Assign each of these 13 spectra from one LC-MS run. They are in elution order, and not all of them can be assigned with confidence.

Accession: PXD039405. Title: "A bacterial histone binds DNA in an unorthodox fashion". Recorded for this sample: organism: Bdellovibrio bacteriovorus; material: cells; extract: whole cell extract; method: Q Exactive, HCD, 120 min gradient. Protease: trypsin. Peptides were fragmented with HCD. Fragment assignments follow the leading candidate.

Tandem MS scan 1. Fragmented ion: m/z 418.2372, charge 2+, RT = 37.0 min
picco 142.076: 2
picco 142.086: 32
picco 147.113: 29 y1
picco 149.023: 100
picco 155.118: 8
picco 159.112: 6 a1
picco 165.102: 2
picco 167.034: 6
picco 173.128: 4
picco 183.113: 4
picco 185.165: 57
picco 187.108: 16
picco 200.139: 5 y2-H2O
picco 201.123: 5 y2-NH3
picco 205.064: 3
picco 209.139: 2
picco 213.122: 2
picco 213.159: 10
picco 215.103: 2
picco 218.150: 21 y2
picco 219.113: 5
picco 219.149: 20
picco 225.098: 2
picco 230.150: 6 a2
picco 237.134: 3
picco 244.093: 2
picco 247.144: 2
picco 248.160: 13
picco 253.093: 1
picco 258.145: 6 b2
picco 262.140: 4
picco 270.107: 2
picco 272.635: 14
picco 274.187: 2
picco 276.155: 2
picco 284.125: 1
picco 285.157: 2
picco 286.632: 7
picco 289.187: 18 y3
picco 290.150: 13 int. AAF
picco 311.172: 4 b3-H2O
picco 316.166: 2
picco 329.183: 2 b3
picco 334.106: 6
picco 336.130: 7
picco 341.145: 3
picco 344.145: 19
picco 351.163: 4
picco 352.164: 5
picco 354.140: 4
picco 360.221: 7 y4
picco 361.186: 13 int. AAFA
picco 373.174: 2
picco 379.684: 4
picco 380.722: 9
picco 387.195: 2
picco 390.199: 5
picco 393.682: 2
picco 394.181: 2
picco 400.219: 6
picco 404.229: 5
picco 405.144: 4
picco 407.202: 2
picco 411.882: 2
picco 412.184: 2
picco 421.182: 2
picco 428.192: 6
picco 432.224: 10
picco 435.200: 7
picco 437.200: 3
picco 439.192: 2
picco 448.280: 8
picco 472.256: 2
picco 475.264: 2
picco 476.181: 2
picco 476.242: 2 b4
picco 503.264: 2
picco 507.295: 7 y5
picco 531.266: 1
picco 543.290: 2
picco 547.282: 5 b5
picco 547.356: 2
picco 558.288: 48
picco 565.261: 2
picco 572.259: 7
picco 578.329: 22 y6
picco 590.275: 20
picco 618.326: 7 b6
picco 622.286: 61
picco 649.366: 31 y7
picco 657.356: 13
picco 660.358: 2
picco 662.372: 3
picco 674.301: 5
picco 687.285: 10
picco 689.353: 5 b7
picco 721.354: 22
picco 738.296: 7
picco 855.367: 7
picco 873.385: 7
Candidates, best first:
1) K[Carboxymethyl]AAFAAAK (moderate, 75%)
Neutral mass: 834.460 Da

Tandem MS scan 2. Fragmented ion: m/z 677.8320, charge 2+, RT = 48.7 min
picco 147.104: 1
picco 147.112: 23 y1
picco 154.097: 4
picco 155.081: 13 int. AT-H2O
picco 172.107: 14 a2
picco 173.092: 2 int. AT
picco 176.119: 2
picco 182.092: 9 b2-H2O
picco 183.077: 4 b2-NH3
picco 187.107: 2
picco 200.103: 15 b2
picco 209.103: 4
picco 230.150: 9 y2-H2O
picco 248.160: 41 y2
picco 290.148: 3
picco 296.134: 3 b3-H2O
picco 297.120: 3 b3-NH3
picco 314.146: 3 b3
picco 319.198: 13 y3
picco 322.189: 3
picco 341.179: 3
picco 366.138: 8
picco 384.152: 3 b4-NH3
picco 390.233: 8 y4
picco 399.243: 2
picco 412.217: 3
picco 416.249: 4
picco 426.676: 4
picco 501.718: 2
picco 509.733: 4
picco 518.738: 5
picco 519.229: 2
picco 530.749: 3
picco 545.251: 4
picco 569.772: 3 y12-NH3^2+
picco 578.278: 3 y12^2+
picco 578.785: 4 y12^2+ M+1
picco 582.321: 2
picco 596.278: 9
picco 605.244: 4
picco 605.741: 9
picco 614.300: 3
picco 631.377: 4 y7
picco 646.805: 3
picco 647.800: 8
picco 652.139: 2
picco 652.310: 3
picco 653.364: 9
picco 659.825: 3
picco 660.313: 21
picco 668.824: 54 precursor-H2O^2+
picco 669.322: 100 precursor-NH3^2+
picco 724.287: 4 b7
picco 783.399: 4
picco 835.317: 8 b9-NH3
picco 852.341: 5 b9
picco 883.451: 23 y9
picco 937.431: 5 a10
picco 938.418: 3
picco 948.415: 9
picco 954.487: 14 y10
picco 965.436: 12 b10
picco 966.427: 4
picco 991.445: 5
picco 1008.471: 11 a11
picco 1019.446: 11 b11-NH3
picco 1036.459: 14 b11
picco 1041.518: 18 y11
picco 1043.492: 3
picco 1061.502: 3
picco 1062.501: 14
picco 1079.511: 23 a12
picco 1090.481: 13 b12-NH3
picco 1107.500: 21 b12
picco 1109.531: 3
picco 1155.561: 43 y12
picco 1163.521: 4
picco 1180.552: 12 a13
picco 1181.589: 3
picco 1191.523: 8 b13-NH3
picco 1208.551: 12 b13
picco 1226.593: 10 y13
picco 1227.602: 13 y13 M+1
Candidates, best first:
1) QANSATEAGLAATK + a sodium ion in place of a proton (+21.982 Da) (site open) (high, 90%)
Neutral mass: 1353.649 Da

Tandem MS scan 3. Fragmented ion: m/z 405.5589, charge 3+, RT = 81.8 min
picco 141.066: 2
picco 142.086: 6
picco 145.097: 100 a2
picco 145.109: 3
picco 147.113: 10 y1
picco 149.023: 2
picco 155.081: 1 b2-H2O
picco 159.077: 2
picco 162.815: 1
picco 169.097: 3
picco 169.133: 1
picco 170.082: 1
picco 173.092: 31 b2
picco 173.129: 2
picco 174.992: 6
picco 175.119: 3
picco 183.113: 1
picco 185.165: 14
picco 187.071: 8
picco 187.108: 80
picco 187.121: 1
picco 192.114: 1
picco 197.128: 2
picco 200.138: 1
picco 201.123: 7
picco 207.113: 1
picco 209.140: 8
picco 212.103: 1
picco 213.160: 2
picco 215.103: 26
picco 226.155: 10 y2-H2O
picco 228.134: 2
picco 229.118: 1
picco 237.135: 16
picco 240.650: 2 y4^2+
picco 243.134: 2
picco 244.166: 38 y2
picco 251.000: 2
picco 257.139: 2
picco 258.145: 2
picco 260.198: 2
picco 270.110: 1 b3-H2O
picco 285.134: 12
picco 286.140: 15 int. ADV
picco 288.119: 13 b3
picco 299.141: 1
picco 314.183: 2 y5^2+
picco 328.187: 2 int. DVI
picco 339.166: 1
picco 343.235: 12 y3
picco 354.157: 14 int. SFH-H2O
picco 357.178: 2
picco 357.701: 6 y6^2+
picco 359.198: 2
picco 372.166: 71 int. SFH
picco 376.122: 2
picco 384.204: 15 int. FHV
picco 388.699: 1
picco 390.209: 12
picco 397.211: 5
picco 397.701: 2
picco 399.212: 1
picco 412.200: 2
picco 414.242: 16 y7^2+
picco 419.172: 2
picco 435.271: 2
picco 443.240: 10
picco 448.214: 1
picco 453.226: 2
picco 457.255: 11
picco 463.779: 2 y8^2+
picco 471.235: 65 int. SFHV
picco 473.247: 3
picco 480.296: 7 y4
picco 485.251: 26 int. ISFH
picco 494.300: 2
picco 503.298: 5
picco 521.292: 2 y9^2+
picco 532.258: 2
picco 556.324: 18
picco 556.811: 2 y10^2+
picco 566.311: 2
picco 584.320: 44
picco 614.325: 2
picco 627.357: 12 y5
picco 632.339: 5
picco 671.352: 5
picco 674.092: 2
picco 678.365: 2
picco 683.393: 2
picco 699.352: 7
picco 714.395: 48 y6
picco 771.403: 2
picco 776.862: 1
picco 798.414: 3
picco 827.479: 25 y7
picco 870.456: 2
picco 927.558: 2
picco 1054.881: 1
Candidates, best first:
1) TADVISFHVPK with an M+1 precursor (very high, 99%)
Backbone bonds with an ion: 10 of 10; Neutral mass: 1213.655 Da (M+1 peak)

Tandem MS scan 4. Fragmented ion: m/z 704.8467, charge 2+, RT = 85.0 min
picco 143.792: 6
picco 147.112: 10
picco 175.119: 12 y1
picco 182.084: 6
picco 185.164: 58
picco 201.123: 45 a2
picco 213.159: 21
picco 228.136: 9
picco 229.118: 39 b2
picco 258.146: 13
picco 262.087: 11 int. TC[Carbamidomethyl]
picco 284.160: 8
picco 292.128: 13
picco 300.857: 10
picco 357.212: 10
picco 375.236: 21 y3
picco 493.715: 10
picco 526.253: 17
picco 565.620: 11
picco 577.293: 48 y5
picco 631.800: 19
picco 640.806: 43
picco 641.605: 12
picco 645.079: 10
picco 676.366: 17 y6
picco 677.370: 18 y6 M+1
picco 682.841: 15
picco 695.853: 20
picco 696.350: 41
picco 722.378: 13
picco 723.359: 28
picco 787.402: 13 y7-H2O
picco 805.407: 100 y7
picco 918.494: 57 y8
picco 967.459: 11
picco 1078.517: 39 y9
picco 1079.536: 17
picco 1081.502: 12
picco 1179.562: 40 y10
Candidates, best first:
1) VETC[Carbamidomethyl]IEVSDSLR with an M+1 precursor (very high, 99%)
Backbone bonds with an ion: 8 of 11; Neutral mass: 1407.679 Da (M+1 peak)

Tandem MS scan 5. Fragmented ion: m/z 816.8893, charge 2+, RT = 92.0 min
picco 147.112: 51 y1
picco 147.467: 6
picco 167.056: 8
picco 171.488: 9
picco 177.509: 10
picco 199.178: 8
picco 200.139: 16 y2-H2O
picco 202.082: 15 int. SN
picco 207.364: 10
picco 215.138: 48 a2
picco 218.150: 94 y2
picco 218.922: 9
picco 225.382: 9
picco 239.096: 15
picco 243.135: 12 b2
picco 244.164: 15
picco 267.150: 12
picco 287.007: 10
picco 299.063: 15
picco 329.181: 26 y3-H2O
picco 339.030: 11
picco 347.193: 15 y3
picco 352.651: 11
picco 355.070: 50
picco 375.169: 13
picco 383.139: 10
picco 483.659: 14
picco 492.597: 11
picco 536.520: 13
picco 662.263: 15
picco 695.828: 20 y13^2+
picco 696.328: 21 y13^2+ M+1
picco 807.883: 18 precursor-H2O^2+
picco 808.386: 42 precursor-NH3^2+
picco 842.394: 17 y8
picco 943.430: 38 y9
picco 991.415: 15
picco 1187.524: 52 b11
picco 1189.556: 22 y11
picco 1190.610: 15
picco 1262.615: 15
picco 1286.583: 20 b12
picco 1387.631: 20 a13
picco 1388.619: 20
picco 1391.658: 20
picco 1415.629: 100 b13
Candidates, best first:
1) ELSNFVTGSTEVEAK + a sodium ion in place of a proton (+21.982 Da) (site open) (high, 90%)
Neutral mass: 1631.764 Da

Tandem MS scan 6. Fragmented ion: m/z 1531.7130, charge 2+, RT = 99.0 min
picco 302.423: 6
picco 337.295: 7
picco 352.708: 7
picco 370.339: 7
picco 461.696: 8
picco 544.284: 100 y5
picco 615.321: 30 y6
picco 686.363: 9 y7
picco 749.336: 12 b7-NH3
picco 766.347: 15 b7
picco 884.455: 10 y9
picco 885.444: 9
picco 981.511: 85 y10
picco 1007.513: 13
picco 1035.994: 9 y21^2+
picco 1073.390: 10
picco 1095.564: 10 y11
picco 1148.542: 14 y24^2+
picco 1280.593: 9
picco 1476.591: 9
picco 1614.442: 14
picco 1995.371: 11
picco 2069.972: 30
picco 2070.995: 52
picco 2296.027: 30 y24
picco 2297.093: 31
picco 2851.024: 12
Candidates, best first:
1) YNVGFNAPGAPEAGATN[Deamidated]GYNNPPTAAPGNTR with an M+1 precursor (low, 60%)
2) YNVGFNAPGAPEAGATNGYN[Deamidated]NPPTAAPGNTR with an M+1 precursor (very low, 20%)
Neutral mass: 3061.411 Da (M+1 peak)

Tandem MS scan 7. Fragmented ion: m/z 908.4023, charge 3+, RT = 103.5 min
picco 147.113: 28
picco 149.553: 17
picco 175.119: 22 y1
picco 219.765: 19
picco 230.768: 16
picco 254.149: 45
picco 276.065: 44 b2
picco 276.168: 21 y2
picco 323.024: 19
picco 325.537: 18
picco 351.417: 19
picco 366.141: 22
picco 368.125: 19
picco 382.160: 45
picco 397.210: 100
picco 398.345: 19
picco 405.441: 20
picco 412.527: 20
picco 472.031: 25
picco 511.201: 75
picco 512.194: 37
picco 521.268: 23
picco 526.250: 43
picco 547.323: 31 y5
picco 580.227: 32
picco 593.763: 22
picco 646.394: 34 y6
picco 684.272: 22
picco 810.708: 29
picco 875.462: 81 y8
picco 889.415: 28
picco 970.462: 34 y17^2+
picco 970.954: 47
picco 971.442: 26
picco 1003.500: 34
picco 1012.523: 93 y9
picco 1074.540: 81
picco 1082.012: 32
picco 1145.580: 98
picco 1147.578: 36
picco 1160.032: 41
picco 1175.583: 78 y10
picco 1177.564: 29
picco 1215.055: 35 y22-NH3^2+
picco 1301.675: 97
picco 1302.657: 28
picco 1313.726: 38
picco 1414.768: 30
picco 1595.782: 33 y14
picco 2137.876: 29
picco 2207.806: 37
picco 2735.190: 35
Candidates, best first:
1) DC[Carbamidomethyl]QGTGYSEQGYSLYHNDVASLTR with an M+2 precursor (high, 85%)
Backbone bonds with an ion: 10 of 23; Neutral mass: 2722.185 Da (M+2 peak)

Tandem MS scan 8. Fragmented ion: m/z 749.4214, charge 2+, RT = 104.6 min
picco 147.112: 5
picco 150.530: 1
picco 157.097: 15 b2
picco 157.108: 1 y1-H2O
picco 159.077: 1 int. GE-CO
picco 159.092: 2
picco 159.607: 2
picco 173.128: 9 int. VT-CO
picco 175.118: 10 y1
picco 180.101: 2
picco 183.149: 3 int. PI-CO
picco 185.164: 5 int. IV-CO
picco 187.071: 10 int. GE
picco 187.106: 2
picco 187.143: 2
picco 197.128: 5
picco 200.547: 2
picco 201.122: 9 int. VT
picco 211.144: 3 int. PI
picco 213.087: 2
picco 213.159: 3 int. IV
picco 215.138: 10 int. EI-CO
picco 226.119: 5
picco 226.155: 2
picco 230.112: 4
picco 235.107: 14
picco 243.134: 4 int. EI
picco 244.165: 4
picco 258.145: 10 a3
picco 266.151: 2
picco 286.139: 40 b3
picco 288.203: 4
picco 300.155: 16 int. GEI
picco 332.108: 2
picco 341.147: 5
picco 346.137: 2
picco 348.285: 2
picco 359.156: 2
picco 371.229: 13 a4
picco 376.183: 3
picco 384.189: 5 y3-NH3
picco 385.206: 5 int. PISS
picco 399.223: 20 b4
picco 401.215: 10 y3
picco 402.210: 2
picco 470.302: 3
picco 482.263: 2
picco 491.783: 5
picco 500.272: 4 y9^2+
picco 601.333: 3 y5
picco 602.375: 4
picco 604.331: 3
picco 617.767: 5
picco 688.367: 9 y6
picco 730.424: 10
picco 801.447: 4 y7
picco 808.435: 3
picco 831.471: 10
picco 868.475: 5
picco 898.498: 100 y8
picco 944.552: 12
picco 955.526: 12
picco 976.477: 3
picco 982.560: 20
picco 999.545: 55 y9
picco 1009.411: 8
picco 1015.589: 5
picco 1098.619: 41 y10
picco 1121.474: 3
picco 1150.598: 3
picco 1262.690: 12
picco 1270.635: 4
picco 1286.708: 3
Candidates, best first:
1) VGEIVTPISSIPER with an M+1 precursor (very high, 99%)
Backbone bonds with an ion: 10 of 13; Neutral mass: 1496.828 Da (M+1 peak)

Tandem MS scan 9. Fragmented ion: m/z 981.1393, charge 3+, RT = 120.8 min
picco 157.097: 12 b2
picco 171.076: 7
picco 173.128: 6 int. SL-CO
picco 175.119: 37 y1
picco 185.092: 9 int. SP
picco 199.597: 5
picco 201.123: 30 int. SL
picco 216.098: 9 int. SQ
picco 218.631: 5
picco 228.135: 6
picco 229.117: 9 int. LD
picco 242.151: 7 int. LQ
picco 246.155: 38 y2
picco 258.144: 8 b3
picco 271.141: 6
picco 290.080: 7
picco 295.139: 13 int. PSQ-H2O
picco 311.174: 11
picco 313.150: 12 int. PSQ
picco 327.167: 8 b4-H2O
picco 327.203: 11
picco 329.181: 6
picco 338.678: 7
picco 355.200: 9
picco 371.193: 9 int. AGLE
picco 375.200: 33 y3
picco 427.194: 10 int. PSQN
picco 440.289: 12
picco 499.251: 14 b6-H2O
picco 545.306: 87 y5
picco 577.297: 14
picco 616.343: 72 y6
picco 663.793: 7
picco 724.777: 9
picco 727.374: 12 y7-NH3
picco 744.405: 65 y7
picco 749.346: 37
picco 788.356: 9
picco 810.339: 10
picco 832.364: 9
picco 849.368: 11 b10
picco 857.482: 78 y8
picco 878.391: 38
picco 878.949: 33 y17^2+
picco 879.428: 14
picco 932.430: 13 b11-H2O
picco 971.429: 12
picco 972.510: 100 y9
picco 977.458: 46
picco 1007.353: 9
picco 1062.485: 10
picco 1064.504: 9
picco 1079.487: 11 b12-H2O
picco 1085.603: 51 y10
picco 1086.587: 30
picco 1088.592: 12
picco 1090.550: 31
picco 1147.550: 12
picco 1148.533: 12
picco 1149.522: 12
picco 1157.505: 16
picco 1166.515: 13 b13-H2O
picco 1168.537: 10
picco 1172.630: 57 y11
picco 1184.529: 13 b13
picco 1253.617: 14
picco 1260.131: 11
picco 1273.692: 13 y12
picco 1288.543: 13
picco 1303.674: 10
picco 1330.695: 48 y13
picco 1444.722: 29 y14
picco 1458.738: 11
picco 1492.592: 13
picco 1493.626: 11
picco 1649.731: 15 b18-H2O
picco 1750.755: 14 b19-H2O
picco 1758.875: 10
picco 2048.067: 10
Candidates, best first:
1) VGTSTAGSGMTFSPSQNGTSLDLQAGLEAR with an M+1 precursor (very high, 99%)
Backbone bonds with an ion: 17 of 29; Neutral mass: 2940.396 Da (M+1 peak)

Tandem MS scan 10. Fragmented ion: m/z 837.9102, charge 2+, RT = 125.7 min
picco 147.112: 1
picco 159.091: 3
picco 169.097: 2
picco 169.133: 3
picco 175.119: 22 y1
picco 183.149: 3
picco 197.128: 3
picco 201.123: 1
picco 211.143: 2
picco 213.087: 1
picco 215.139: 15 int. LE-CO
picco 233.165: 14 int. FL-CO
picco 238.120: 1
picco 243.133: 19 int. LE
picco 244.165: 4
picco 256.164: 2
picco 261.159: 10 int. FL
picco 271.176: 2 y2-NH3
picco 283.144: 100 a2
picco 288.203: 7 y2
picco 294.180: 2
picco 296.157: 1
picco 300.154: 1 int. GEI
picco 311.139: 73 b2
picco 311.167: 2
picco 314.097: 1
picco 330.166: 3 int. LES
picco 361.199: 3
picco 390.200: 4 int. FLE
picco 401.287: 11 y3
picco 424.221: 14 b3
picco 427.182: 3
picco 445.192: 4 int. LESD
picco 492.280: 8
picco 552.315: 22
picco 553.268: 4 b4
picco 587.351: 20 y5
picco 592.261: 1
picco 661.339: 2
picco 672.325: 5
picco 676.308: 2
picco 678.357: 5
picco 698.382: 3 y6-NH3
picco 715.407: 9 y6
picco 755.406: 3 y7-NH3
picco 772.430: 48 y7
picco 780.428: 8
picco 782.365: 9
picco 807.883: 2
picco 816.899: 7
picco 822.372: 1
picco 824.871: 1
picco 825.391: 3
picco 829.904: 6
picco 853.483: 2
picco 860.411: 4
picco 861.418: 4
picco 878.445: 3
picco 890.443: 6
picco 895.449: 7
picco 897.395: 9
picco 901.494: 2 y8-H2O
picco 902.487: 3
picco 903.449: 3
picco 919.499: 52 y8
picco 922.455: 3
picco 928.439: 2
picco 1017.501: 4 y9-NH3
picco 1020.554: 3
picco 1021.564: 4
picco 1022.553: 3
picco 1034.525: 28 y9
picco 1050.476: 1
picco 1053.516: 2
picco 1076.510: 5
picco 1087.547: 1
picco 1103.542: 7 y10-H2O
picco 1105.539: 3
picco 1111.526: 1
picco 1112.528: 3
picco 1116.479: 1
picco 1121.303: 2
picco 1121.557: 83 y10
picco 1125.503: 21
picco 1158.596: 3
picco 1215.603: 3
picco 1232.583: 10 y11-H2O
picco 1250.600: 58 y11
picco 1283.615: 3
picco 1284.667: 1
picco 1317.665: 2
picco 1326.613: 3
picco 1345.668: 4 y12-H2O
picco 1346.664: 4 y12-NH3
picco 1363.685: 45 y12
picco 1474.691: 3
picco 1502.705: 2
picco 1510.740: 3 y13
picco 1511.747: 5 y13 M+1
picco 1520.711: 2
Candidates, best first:
1) YFLESDFGQGEILR with an M+1 precursor (very high, 99%)
Backbone bonds with an ion: 12 of 13; Neutral mass: 1673.806 Da (M+1 peak)

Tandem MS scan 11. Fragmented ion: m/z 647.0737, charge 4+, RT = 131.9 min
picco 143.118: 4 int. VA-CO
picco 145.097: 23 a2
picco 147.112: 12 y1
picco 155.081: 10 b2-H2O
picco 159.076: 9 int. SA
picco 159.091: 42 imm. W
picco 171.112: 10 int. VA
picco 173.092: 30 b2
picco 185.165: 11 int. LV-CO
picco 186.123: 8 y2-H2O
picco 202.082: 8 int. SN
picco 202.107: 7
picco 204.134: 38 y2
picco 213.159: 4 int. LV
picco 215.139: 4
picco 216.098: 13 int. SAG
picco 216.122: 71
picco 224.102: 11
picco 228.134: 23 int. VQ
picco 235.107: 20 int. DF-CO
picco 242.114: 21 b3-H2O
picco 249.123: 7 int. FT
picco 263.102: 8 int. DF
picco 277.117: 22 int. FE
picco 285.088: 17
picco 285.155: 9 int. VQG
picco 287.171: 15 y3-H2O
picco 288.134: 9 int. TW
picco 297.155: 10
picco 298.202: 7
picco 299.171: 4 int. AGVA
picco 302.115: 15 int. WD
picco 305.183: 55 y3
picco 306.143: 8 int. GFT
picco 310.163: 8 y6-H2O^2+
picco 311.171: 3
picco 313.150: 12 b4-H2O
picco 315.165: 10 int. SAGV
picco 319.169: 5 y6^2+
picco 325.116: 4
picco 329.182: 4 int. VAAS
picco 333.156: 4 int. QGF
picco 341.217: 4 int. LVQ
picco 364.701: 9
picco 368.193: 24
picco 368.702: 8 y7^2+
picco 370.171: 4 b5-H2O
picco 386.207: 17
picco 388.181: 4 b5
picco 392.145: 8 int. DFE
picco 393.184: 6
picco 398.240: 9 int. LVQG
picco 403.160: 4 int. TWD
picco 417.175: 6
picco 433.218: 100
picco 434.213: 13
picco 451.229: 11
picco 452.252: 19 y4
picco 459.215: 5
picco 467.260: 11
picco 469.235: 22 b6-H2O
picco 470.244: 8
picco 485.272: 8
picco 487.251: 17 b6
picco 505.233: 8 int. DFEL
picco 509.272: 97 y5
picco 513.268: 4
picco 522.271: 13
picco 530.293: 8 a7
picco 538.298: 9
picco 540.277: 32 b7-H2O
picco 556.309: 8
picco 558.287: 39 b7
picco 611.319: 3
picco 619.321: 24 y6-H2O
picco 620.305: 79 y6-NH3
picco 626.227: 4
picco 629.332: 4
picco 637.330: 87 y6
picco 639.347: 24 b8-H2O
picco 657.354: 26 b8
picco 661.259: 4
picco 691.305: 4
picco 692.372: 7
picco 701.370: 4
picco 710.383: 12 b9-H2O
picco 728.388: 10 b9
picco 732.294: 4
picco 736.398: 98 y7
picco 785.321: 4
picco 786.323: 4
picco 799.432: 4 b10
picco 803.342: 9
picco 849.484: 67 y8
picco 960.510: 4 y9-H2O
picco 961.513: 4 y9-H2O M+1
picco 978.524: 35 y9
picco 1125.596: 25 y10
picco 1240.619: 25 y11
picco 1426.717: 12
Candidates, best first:
1) ATSAGVAVAASNGTWDFELVQGFTGK with an M+1 precursor (high, 95%)
Backbone bonds with an ion: 18 of 25; Neutral mass: 2584.266 Da (M+1 peak)

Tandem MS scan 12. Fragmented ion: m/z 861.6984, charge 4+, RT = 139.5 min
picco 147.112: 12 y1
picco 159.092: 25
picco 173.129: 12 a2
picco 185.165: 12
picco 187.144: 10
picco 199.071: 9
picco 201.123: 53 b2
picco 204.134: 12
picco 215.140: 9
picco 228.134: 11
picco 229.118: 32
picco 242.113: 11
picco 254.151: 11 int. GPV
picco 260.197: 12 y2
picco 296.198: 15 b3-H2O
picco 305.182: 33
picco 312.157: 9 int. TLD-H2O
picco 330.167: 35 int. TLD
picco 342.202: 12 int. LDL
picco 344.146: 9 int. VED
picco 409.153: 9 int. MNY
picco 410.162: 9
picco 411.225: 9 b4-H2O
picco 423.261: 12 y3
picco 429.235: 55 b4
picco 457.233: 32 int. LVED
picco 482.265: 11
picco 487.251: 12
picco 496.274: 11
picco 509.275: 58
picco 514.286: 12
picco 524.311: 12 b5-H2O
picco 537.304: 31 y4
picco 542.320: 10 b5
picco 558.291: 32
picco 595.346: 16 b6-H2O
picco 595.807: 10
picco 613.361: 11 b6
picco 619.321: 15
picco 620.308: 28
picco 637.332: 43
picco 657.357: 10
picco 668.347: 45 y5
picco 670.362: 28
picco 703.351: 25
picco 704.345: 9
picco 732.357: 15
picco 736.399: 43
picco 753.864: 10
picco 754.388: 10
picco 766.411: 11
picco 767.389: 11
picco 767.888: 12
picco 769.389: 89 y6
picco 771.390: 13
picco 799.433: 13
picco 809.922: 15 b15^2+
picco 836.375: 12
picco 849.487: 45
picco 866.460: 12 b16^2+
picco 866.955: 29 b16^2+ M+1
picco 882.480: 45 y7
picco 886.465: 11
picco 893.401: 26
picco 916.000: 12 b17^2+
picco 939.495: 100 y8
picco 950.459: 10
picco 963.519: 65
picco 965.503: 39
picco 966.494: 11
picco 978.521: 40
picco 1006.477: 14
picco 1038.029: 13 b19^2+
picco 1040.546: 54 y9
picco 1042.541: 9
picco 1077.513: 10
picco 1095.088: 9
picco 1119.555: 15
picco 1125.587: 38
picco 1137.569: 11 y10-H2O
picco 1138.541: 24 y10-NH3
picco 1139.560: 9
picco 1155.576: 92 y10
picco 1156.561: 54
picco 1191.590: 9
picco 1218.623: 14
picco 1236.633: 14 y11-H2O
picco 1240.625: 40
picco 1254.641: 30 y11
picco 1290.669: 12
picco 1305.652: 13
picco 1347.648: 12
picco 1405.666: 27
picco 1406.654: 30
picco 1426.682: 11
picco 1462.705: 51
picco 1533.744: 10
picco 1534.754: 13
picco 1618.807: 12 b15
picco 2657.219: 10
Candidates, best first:
1) VTLDLAGPVENC[Carbamidomethyl]HVILVEDIVDTGLTMNYLK with an M+2 precursor (very high, 99%)
Backbone bonds with an ion: 19 of 30; Neutral mass: 3442.764 Da (M+2 peak)

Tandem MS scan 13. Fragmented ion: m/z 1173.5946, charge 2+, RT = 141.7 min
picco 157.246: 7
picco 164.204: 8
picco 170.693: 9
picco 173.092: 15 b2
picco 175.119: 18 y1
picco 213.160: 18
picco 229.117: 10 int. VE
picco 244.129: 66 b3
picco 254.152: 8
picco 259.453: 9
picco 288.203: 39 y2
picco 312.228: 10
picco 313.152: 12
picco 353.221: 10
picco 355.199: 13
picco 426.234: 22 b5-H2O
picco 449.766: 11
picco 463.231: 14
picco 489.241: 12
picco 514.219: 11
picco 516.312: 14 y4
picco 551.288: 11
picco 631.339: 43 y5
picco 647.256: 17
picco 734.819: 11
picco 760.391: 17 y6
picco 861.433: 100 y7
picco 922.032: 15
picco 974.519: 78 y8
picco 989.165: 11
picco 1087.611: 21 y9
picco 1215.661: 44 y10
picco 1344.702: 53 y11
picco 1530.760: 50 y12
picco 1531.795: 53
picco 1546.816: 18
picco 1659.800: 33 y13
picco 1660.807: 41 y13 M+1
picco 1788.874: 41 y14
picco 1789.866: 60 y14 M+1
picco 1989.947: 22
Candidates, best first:
1) TAALSIEEWEQLITEDVEIR with an M+1 precursor (very high, 99%)
Backbone bonds with an ion: 15 of 19; Neutral mass: 2345.175 Da (M+1 peak)